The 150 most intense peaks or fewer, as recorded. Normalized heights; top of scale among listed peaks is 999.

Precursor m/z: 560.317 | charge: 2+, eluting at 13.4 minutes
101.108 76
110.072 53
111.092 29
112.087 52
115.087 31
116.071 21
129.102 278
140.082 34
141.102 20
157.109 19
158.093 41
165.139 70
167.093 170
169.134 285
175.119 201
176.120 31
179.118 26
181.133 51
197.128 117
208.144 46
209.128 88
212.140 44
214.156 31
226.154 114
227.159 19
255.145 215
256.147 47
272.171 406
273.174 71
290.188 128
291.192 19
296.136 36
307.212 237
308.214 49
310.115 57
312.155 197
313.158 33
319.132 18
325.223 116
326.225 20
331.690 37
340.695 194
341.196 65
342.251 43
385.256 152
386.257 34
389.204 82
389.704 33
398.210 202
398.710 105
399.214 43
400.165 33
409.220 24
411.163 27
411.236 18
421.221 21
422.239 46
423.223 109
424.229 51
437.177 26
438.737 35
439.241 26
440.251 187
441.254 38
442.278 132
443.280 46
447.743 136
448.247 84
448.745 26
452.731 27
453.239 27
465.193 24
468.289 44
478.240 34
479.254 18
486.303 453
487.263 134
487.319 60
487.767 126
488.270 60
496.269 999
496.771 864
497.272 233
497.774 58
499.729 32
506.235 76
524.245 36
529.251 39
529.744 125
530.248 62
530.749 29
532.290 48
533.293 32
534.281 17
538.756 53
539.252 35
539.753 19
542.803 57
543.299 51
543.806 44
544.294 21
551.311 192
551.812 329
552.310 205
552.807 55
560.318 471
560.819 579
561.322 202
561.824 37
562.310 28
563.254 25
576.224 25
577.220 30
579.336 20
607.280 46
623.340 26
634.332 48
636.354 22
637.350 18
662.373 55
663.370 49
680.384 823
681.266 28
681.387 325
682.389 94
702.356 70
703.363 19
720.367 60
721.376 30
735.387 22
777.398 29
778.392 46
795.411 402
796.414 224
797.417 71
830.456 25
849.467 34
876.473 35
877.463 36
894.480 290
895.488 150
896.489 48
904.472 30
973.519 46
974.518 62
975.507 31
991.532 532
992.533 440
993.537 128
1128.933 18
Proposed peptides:
1. KPVDH[Carbamidomethyl]TLPR	0.90
Modified residues: carbamidomethylation on H5
Bond coverage: 8 of 8
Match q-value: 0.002
Neutral mass: 1118.619 Da
Ion assignments:
ion	m/z
a1	101.11
imm H	110.07
imm R-NH3	112.09
y1-H2O	157.11
y1-NH3	158.09
internal PV-CO	169.13
y1	175.12
y1 13C	176.12
internal PV	197.13
b2-H2O	208.14
b2-NH3	209.13
b2	226.15
b2 13C	227.16
y2-NH3	255.15
y2-NH3 13C	256.15
y2	272.17
y2 13C	273.17
internal H[Carbamidomethyl]T	296.14
b3-H2O	307.21
b3-H2O 13C	308.21
internal DH[Carbamidomethyl]	310.12
internal PVD	312.16
internal PVD 13C	313.16
b3	325.22
b3 13C	326.23
y5-H2O^2	331.69
y5^2	340.70
y5^2 13C	341.20
y3	385.26
y3 13C	386.26
y6-H2O^2	389.20
y6-H2O^2 13C	389.70
y6^2	398.21
y6^2 13C	398.71
y6^2 13C2	399.21
internal H[Carbamidomethyl]TL	409.22
internal DH[Carbamidomethyl]T	411.16
b4-H2O	422.24
b4-NH3	423.22
b4-NH3 13C	424.23
y7-H2O^2	438.74
y7-H2O^2 13C	439.24
b4	440.25
b4 13C	441.25
y7^2	447.74
y7^2 13C	448.25
y7^2 13C2	448.75
y4-H2O	468.29
y4	486.30
y8-H2O^2	487.26
y8-H2O^2 13C	487.77
y8-H2O^2 13C2	488.27
y8^2	496.27
y8^2 13C	496.77
y8^2 13C2	497.27
y8^2 13C3	497.77
internal PVDH[Carbamidomethyl]	506.24
internal DH[Carbamidomethyl]TL	524.25
precursor-H2O^2	551.31
precursor^2	560.32
precursor^2 13C	560.82
precursor^2 13C2	561.32
precursor^2 13C3	561.82
internal PVDH[Carbamidomethyl]T	607.28
b5	634.33
y5-H2O	662.37
y5	680.38
y5 13C	681.39
y5 13C2	682.39
internal PVDH[Carbamidomethyl]TL	720.37
internal PVDH[Carbamidomethyl]TL 13C	721.38
y6-H2O	777.40
y6	795.41
y6 13C	796.41
y6 13C2	797.42
b7-H2O	830.46
y7-H2O	876.47
y7	894.48
y7 13C	895.49
y7 13C2	896.49
y8-H2O	973.52
y8	991.53
y8 13C	992.53
y8 13C2	993.54

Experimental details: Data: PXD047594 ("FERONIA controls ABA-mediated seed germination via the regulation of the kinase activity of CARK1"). Species: Arabidopsis thaliana. Digestion: trypsin. MS instrument: Q Exactive HF | fragmentation: HCD.